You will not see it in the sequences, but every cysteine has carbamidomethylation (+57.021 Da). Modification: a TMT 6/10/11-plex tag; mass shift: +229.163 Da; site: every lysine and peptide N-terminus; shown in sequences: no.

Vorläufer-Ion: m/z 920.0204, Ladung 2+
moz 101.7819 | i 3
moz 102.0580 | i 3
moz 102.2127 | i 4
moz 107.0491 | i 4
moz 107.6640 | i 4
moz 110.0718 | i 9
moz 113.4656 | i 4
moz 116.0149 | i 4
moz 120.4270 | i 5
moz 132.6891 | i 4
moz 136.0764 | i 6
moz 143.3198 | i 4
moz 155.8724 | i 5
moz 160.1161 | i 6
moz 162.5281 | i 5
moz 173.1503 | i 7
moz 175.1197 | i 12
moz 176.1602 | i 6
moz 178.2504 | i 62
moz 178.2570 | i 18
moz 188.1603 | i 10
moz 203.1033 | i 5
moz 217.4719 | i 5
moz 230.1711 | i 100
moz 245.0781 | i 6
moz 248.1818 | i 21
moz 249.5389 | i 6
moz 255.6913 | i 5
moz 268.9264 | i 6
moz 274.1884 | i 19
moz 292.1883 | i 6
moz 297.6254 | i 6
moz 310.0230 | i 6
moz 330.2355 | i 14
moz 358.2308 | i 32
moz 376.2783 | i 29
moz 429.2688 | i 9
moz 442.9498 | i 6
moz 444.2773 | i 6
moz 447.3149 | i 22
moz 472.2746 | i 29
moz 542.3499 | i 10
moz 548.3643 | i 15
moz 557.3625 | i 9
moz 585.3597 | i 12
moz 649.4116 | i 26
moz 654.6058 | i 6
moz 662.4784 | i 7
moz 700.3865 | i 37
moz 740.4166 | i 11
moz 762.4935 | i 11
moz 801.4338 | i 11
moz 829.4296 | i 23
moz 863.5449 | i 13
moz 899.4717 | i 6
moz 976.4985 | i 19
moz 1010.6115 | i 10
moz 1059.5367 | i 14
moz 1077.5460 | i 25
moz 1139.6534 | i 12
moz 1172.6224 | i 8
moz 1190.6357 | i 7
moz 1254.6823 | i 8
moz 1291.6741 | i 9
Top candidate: QNIDEFTLTTAK (99%)
Calculated mass: 1838.0191 Da; Mass error: +3.9 ppm; Matched intensity: 62%; Backbone bonds with an ion: 11 of 11; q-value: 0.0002; From protein: Acetaldehyde dehydrogenase (Dhaf_1244, B8G186); Position in protein: 166-177; Taxon: Desulfitobacterium hafniense; Observed mass: 1838.026 Da; Order taken from the database: none
Fragment assignments: {"TT internal": 203.1033, "cleaved tag": 230.1711, "DE internal": 245.0781, "a(1)": 330.2355, "b(1)": 358.2308, "y(1)": 376.2783, "a(2)": 444.2773, "y(2)": 447.3149, "b(2)": 472.2746, "y(3)": 548.3643, "a(3)": 557.3625, "b(3)": 585.3597, "y(4)": 649.4116, "b(4)": 700.3865, "y(5)": 762.4935, "a(5)": 801.4338, "b(5)": 829.4296, "y(6)": 863.5449, "b(6)": 976.4985, "y(7)": 1010.6115, "b(7)-18": 1059.5367, "b(7)": 1077.5460, "y(8)": 1139.6534, "b(8)-18": 1172.6224, "b(8)": 1190.6357, "y(9)": 1254.6823, "b(9)": 1291.6741}

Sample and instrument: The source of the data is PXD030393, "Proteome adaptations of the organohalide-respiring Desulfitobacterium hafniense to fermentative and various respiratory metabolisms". Source organism: Desulfitobacterium hafniense DCB-2. The sample: strain: DCB-2; material: cells; extract: OFF-Gel peptide fraction; fraction: 02. Protein cleavage by trypsin. How were the spectra acquired? On Orbitrap Fusion Lumos, using HCD.